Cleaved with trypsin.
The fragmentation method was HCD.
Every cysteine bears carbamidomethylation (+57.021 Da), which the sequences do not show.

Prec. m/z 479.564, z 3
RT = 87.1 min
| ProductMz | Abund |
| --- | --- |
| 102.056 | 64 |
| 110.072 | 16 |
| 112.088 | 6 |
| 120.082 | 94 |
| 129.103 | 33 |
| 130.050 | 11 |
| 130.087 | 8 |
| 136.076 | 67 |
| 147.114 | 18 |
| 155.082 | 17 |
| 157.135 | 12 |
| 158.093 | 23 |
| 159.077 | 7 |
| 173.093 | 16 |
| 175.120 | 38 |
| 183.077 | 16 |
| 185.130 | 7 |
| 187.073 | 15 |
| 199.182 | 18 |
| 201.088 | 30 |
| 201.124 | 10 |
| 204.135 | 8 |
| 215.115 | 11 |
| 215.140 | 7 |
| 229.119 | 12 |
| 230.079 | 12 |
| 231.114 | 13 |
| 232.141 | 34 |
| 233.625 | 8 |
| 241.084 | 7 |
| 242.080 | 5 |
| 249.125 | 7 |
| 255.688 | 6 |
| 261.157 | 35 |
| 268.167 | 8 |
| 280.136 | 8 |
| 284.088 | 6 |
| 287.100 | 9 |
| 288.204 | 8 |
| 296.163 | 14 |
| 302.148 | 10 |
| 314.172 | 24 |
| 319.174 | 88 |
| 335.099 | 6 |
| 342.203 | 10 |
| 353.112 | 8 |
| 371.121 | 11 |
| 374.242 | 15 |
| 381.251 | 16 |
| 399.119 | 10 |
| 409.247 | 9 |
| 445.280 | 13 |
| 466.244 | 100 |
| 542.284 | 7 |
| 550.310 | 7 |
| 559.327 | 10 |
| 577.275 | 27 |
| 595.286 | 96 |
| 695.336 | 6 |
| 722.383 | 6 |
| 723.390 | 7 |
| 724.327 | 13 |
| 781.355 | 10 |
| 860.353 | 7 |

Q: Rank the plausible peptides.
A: EALIDNGEEFSGR
Assignment confidence: high, 99%

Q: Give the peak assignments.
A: a1 = 102.056 | R-NH3 immonium = 112.088 | F immonium = 120.082 | internal AL-CO = 157.135 | y1-NH3 = 158.093 | internal GE-CO = 159.077 | a2 = 173.093 | y1 = 175.120 | b2-H2O = 183.077 | internal AL = 185.130 | internal GE = 187.073 | b2 = 201.088 | internal ID-CO = 201.124 | y2-NH3 = 215.115 | internal ID = 229.119 | internal DN = 230.079 | y2 = 232.141 | y4++ = 233.625 | internal DNG = 287.100 | b3-H2O = 296.163 | y3-NH3 = 302.148 | b3 = 314.172 | y3 = 319.174 | internal LID = 342.203 | b4-H2O = 409.247 | y4 = 466.244 | b5 = 542.284 | y5-H2O = 577.275 | y5 = 595.286 | b7-H2O = 695.336 | y6 = 724.327 | y7 = 781.355